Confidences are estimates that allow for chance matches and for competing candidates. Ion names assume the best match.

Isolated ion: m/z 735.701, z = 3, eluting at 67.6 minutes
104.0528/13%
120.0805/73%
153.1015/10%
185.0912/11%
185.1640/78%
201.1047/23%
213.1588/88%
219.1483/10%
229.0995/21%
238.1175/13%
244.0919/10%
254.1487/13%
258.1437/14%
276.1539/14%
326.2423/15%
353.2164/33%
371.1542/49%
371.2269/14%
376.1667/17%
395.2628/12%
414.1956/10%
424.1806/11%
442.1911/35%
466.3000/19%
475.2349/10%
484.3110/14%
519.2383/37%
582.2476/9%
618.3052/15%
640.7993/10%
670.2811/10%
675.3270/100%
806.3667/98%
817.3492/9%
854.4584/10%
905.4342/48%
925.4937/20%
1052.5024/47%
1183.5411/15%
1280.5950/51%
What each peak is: Imm-M = 104.0528 | Imm-F = 120.0805 | internal PS = 185.0912 | a_2 = 185.1640 | internal PM-CO = 201.1047 | b_2 = 213.1588 | internal PM = 229.0995 | internal NE = 244.0919 | y_2-H2O = 258.1437 | y_2 = 276.1539 | b_3 = 326.2423 | internal PSAD = 371.1542 | internal PMF = 376.1667 | b_4-H2O = 395.2628 | internal PSADA = 442.1911 | b_5-H2O = 466.3000 | internal PMFV = 475.2349 | b_5 = 484.3110 | y_4 = 519.2383 | y_5 = 618.3052 | y_11++ = 640.7993 | y_6 = 675.3270 | y_7 = 806.3667 | b_9 = 854.4584 | y_8 = 905.4342 | b_10 = 925.4937 | y_9 = 1052.5024 | y_10 = 1183.5411 | y_11 = 1280.5950
Proposed sequence: VIISAPSADAPMFVMGVNEEK (99%)
Chemical formula: C97H157N23O31S2
Calculated monoisotopic mass: 2204.0857 Da
Matched intensity: 87%
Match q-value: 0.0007
Protein match: Glyceraldehyde-3-phosphate dehydrogenase (LOC116300146, A0A6P8I9T7)
Location: 118-138
Order not shown by the fragments: V1-I2, S4-A5, P6-D9, N18-E19, E20-K21

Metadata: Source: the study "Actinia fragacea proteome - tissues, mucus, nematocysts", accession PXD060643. Derived from Actinia fragacea. Sample conditions: extract: SDT buffer protein extract, trypsin digest. The protease used was trypsin. Run on Q Exactive HF, fragmented with HCD.